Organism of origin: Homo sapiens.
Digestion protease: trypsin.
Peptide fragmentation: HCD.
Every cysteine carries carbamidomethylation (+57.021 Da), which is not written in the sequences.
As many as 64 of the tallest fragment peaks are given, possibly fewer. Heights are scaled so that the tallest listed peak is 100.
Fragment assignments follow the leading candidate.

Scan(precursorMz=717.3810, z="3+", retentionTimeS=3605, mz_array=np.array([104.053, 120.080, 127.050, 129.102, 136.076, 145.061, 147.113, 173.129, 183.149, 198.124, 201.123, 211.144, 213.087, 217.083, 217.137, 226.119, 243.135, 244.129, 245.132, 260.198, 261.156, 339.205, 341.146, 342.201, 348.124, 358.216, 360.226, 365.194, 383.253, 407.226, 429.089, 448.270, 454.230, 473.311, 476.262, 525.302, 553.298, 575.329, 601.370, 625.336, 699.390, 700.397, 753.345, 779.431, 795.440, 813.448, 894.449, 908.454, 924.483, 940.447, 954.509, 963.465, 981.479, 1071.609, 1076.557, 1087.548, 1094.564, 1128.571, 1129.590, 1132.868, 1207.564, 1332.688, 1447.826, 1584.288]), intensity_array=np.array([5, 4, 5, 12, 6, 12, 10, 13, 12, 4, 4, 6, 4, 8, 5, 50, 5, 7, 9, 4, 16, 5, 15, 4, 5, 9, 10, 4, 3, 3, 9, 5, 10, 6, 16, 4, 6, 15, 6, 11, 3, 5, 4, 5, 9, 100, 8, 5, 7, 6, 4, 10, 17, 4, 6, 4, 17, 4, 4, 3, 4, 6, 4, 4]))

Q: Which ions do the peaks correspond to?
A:
- y(1) +K, 147.113
- y(2) +N, 261.156
- y(3) +V, 360.226
- y(4) +L, 473.311
- y(5) +Q, 601.370
- y(7) +PD, 813.448
- y(7)^2, 407.226
- y(10) +DSL, 1128.571
- y(12) +GF, 1332.688
- b(1) +[Carbamyl]-T, 145.061
- b(2) +V, 244.129
- b(5) +PLA, 525.302
- y(1)-H2O, 129.102
- y(7)-H2O, 795.440
- b(2)-H2O, 226.119
- SL-CO internal, 173.129
- PL-CO internal, 183.149
- SL internal, 201.123
- PL internal, 211.144
- PD internal, 213.087
- PLAG internal, 339.205
- PDQ internal, 341.146
- AGHV internal, 365.194
- LPDQ internal, 454.230
- PLAGH internal, 476.262
- PDQLV internal, 553.298
- PLAGHV internal, 575.329
- imm. F, 120.080

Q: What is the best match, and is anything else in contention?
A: [Carbamyl]-TVPLAGHVGFDSLPDQLVNK
Confidence: confident, 99%
Close rivals: -

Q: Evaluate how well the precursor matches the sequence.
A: The computed m/z is 717.3795; the error is therefore +2.0 ppm.

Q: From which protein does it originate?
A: Septin-6 (SEPTIN6, Q14141), residues 16 to 35.

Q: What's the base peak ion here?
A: The signal at m/z 813.448 corresponds to y(7), namely the last 7 residues (PDQLVNK), charge 1+.

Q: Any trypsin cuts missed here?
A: No.